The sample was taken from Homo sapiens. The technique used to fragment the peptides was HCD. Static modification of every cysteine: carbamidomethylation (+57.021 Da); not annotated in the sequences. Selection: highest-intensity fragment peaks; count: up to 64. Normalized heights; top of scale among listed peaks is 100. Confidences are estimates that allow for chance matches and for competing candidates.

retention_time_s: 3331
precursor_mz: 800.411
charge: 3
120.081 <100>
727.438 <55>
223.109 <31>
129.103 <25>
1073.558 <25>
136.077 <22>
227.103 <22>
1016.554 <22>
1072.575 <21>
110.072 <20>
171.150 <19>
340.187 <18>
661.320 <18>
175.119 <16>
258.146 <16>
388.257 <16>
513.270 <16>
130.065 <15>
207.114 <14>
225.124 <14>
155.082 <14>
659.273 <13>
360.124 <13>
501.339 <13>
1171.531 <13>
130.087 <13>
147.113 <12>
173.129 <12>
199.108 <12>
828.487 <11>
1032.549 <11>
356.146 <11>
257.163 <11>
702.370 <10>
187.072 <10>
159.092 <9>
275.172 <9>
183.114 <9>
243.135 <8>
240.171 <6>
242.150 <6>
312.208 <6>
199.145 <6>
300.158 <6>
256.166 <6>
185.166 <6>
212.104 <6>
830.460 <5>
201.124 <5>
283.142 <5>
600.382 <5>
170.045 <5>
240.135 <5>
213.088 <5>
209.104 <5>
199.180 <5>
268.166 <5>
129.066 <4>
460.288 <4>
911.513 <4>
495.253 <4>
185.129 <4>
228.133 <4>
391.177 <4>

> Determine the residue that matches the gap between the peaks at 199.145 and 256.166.
Between the peaks lies a gap of 57.021, matching glycine (G), for which the residue mass is 57.021.

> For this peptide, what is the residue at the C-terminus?
Residue: lysine (K).

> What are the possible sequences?
VVGAGEPM(ox)DLGELVGMTPEIIQK (fairly high) / VVGAGEPMDLGELVGM(ox)TPEIIQK (very low)
These differ only in where the modification sits.

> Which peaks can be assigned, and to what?
147.113,y(1)
275.172,y(2)
388.257,y(3)
501.339,y(4)
727.438,y(6)
828.487,y(7)
1016.554,y(9)
199.145,b(2)
256.166,b(3)
513.270,b(6)
1171.531,b(12)
129.103,y(1)-H2O
130.087,y(1)-NH3
257.163,y(2)-H2O
258.146,y(2)-NH3
495.253,b(6)-H2O
171.150,a(2)
228.133,VGA internal
300.158,LGE internal
340.187,PEI internal
360.124,PM(ox)D internal
659.273,PM(ox)DLGE internal

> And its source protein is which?
Pre-mRNA-processing factor 19 (PRPF19, Q9UMS4), residues 153 to 175.

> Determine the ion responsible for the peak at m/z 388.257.
What appears at m/z 388.257 is y(3), namely the last 3 residues (IQK), charge 1+.

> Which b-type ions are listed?
b2, b3, b6 and b12.

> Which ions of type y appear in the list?
y1, y2, y3, y4, y6, y7 and y9.